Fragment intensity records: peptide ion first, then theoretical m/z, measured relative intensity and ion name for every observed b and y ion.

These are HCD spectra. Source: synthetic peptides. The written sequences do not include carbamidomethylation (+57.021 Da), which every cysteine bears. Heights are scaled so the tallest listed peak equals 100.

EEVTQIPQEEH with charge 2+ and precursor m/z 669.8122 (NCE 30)
  m/z 639.273 I 100 y5
  m/z 752.357 I 19 y6
  m/z 358.161 I 10 b3
  m/z 981.464 I 9 y8
  m/z 587.267 I 7 b5
  m/z 414.162 I 6 y3
  m/z 156.077 I 5 y1
  m/z 700.351 I 5 b6
  m/z 259.092 I 4 b2
  m/z 285.119 I 4 y2
  m/z 459.209 I 4 b4
  m/z 880.416 I 4 y7
  m/z 542.221 I 2 y4

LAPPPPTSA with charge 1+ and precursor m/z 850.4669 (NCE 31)
  m/z 666.346 I 100 y7
  m/z 472.240 I 54 y5
  m/z 569.293 I 43 y6
  m/z 375.187 I 6 y4
  m/z 379.234 I 2 b4
  m/z 282.181 I 1 b3
  m/z 476.287 I 1 b5

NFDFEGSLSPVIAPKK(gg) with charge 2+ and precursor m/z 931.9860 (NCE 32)
  m/z 486.303 I 100 y3
  m/z 557.341 I 47 y4
  m/z 866.546 I 33 y7
  m/z 262.119 I 29 b2
  m/z 377.146 I 29 b3
  m/z 953.578 I 23 y8
  m/z 1210.715 I 21 y11
  m/z 389.251 I 13 y2
  m/z 261.156 I 12 y1
  m/z 670.425 I 10 y5
  m/z 1339.758 I 10 y12
  m/z 1066.662 I 8 y9
  m/z 524.214 I 6 b4
  m/z 1153.694 I 6 y10
  m/z 1486.826 I 5 y13
  m/z 1601.853 I 5 y14
  m/z 653.257 I 3 b5
  m/z 797.310 I 3 b7
  m/z 710.278 I 2 b6
  m/z 769.493 I 2 y6
  m/z 910.394 I 2 b8
  m/z 997.426 I 2 b9
  m/z 1602.816 I 2 b15
  m/z 1377.668 I 1 b13

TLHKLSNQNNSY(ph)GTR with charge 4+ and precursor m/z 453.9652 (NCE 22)
  m/z 333.188 I 100 y3
  m/z 576.218 I 88 y4
  m/z 575.802 I 78 b10^2
  m/z 332.129 I 46 y5^2
  m/z 518.780 I 30 b9^2
  m/z 663.250 I 26 y5
  m/z 413.214 I 16 b11^3
  m/z 619.318 I 16 b11^2
  m/z 175.119 I 12 y1
  m/z 276.167 I 12 y2
  m/z 215.139 I 11 b2
  m/z 461.759 I 11 b8^2
  m/z 533.574 I 8 y13^3
  m/z 167.098 I 5 y3^2
  m/z 352.198 I 5 b3
  m/z 384.204 I 5 b10^3
  m/z 389.150 I 5 y6^2
  m/z 397.730 I 5 b7^2
  m/z 340.708 I 3 b6^2

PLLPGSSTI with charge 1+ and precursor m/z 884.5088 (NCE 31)
  m/z 561.288 I 100 y6
  m/z 211.144 I 16 b2
  m/z 674.372 I 14 y7
  m/z 324.228 I 6 b3
  m/z 233.150 I 2 y2
  m/z 421.281 I 2 b4
  m/z 565.334 I 2 b6
  m/z 652.366 I 2 b7
  m/z 478.302 I 1 b5
  m/z 753.414 I 1 b8

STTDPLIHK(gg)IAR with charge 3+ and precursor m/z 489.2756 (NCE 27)
  m/z 531.333 I 100 y8^2
  m/z 639.370 I 68 y10^2
  m/z 588.846 I 22 y9^2
  m/z 738.437 I 20 y5
  m/z 189.087 I 19 b2
  m/z 851.521 I 9 y6
  m/z 601.378 I 8 y4
  m/z 369.722 I 6 y5^2
  m/z 426.264 I 5 y6^2
  m/z 689.894 I 5 y11^2
  m/z 1061.658 I 4 y8
  m/z 359.240 I 3 y3
  m/z 482.806 I 3 y7^2
  m/z 175.119 I 2 y1
  m/z 246.156 I 2 y2
  m/z 405.162 I 2 b4
  m/z 964.605 I 2 y7
  m/z 554.293 I 1 b9^2

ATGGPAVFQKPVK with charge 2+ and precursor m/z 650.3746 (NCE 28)
  m/z 564.332 I 100 y11^2
  m/z 507.311 I 81 y9^2
  m/z 746.456 I 78 y6
  m/z 614.856 I 42 y12^2
  m/z 343.234 I 41 y3
  m/z 535.821 I 39 y10^2
  m/z 1013.614 I 32 y9
  m/z 845.524 I 27 y7
  m/z 1127.657 I 25 y11
  m/z 554.293 I 19 b7
  m/z 173.092 I 18 b2
  m/z 287.135 I 18 b4
  m/z 471.329 I 17 y4
  m/z 147.113 I 14 y1
  m/z 599.388 I 14 y5
  m/z 916.561 I 11 y8
  m/z 455.225 I 9 b6
  m/z 1070.636 I 5 y10
  m/z 384.188 I 4 b5
  m/z 701.362 I 4 b8
  m/z 829.420 I 4 b9
  m/z 957.515 I 4 b10
  m/z 1153.636 I 4 b12
  m/z 246.181 I 3 y2
  m/z 423.266 I 2 y7^2

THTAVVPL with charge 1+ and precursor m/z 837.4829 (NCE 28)
  m/z 609.336 I 100 b6
  m/z 510.267 I 74 b5
  m/z 239.114 I 21 b2
  m/z 411.199 I 21 b4
  m/z 340.162 I 11 b3
  m/z 229.155 I 6 y2
  m/z 328.223 I 2 y3

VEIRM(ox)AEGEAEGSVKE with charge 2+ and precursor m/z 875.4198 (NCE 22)
  m/z 761.364 I 100 y14^2
  m/z 276.155 I 42 y2
  m/z 1474.684 I 35 b14
  m/z 801.893 I 32 b15^2
  m/z 519.277 I 21 y5
  m/z 1231.562 I 21 b11
  m/z 845.419 I 19 b7
  m/z 719.357 I 16 y7
  m/z 1031.483 I 16 b9
  m/z 905.421 I 13 y9
  m/z 644.796 I 12 b12^2
  m/z 688.312 I 9 b13^2
  m/z 1102.520 I 9 b10
  m/z 648.320 I 8 y6
  m/z 1375.616 I 7 b13
  m/z 375.224 I 6 y3
  m/z 616.285 I 6 b11^2
  m/z 716.376 I 5 b6
  m/z 737.846 I 5 b14^2

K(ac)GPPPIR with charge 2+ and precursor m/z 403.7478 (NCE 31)
  m/z 579.361 I 100 y5
  m/z 636.383 I 84 y6
  m/z 290.184 I 74 y5^2
  m/z 482.309 I 67 y4
  m/z 385.256 I 28 y3
  m/z 228.134 I 27 b2
  m/z 241.658 I 26 y4^2
  m/z 325.187 I 14 b3
  m/z 175.119 I 11 y1
  m/z 288.203 I 1 y2

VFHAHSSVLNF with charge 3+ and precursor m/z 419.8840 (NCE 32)
  m/z 166.086 I 100 y1
  m/z 383.685 I 43 b7^2
  m/z 766.363 I 28 b7
  m/z 340.169 I 17 b6^2
  m/z 592.299 I 17 b5
  m/z 455.240 I 14 b4
  m/z 679.331 I 14 b6
  m/z 865.432 I 13 b8
  m/z 247.144 I 12 b2
  m/z 433.219 I 9 b8^2
  m/z 296.653 I 8 b5^2
  m/z 402.206 I 5 y7^2
  m/z 978.516 I 5 b9

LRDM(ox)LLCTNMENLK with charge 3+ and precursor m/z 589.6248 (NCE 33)
  m/z 645.339 I 100 b5
  m/z 758.423 I 48 b6
  m/z 532.255 I 43 b4
  m/z 1009.444 I 43 y8
  m/z 849.413 I 42 y7
  m/z 748.366 I 30 y6
  m/z 634.323 I 25 y5
  m/z 503.282 I 22 y4
  m/z 147.113 I 18 y1
  m/z 374.240 I 15 y3
  m/z 266.631 I 14 b4^2
  m/z 323.173 I 12 b5^2
  m/z 918.454 I 9 b7
  m/z 260.197 I 7 y2
  m/z 385.219 I 7 b3
  m/z 379.715 I 5 b6^2
  m/z 505.226 I 3 y8^2
  m/z 459.730 I 2 b7^2

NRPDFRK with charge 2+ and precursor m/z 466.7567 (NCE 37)
  m/z 483.231 I 100 b4
  m/z 450.282 I 48 y3
  m/z 271.151 I 20 b2
  m/z 662.362 I 20 y5
  m/z 393.704 I 8 b6^2
  m/z 630.299 I 6 b5
  m/z 147.113 I 5 y1
  m/z 331.685 I 4 y5^2
  m/z 565.309 I 2 y4
  m/z 303.214 I 1 y2
  m/z 409.735 I 1 y6^2